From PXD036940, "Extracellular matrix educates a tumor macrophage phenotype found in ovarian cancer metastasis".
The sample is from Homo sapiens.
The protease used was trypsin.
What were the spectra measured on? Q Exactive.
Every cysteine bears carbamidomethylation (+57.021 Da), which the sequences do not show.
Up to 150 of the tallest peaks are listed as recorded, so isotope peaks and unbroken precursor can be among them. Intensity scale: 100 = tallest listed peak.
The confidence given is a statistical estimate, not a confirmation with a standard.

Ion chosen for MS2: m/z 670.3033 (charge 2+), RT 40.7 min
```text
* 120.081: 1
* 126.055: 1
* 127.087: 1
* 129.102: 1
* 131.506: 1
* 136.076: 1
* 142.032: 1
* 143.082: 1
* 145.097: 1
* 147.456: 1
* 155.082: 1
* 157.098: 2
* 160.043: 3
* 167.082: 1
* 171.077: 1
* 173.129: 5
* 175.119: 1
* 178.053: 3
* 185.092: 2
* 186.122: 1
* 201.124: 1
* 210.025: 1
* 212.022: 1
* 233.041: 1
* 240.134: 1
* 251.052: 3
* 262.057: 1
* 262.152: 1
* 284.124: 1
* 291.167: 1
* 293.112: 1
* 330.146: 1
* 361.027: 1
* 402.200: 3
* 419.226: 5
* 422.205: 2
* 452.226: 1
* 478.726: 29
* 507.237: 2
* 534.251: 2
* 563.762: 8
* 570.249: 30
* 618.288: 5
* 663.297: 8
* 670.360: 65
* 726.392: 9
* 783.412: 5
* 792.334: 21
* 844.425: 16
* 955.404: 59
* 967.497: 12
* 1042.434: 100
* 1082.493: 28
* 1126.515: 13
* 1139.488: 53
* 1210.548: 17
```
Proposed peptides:
- SLPSYEEDQGSK - 0.99
Modifications: none; Molecular formula: C56H86N14O24; Precursor mass error: -1.4 ppm; Backbone bonds with an ion: 8 of 11; Protein: HIG1 domain family member 1A, mitochondrial (HIGD1A, Q9Y241); Measured neutral mass: 1338.592 Da; Cleavage: one end was not made by the enzyme; Residues the ladder does not order: S1-L2, G10-K12
Fragment matches: 1042.434 y9, 955.404 y8, 1139.488 y10, 570.249 y10(2+), 792.334 y7, 663.297 y6, 173.129 a2, 419.226 y4, 402.200 y4-NH3, 185.092 int(PS), 534.251 y5, 157.098 int(PS-CO), 129.102 y1-H2O, 201.124 b2, 291.167 y3, 136.076 imm(Y), 293.112 int(YE), 167.082 int(PS-H2O)